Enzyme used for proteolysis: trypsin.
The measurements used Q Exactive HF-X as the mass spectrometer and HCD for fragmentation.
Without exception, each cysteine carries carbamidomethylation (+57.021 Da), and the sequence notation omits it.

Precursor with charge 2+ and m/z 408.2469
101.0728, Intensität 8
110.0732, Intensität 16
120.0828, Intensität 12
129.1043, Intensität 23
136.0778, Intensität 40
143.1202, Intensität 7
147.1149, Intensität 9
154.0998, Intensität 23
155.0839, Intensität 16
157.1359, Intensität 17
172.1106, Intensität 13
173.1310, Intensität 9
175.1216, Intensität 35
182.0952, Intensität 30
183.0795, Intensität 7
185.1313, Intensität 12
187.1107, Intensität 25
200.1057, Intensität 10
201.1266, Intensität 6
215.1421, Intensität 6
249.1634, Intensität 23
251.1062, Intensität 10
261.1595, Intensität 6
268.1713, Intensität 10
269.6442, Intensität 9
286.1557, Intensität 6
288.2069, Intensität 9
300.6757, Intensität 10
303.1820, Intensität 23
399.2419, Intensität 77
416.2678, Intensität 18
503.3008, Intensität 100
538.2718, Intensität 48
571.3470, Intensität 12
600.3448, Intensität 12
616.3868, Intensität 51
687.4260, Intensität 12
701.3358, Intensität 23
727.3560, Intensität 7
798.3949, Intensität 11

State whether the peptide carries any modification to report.
Modifications to report: none.

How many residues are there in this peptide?
The peptide is 7 residues long.

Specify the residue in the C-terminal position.
The residue is arginine (R).

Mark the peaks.
175.1216 is y1 | 303.1820 is y2 | 416.2678 is y3 | 503.3008 is y4 | 616.3868 is y5 | 687.4260 is y6 | 200.1057 is b2 | 286.1557 is y2-NH3 | 182.0952 is b2-H2O | 183.0795 is b2-NH3 | 101.0728 is a1 | 172.1106 is a2 | 399.2419 is parent-H2O^2 | 157.1359 is int. AI-CO | 173.1310 is int. IS-CO | 185.1313 is int. AI | 201.1266 is int. IS

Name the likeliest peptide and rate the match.
QAISIQR
Chance of being right: 0.99

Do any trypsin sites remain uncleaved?
No.

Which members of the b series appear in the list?
b2.

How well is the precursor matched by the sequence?
+16.1 ppm, based on a calculated m/z of 408.2403.

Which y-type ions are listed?
y1, y2, y3, y4, y5 and y6.